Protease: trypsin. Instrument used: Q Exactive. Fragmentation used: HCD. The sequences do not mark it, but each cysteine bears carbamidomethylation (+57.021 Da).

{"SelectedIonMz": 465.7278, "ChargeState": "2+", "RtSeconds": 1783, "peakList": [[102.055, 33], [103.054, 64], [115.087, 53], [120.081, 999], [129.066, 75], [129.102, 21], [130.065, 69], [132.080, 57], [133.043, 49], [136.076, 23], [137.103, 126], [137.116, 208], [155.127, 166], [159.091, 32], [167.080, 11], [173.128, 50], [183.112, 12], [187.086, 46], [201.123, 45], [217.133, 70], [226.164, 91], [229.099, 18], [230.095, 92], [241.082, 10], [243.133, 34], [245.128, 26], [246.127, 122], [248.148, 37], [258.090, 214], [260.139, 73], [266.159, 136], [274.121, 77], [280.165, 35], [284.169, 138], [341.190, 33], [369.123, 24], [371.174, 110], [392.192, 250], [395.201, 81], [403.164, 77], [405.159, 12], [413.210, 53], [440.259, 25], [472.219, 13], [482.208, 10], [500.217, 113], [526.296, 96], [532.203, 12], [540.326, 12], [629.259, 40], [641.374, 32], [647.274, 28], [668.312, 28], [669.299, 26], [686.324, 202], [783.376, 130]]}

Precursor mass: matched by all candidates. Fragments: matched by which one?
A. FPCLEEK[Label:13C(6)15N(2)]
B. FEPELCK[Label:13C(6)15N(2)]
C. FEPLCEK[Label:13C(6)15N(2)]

Pick A, FPCLEEK[Label:13C(6)15N(2)].

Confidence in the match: secure
Fragment ions: {"y1": 155.127, "y2": 284.169, "y3": 413.210, "y4": 526.296, "y5": 686.324, "y6": 783.376, "y6++": 392.192, "b2": 245.128, "b3": 405.159, "y1-H2O": 137.116, "y2-H2O": 266.159, "y3-H2O": 395.201, "y5-H2O": 668.312, "y5-NH3": 669.299, "a2": 217.133, "internal PC-CO": 230.095, "internal LE": 243.133, "internal CL-CO": 246.127, "internal PC": 258.090, "internal CL": 274.121, "internal PCL": 371.174, "internal CLE": 403.164, "internal PCLE": 500.217, "internal CLEE": 532.203, "internal PCLEE": 629.259, "imm(E)": 102.055, "imm(F)": 120.081, "imm(C(cam))": 133.043}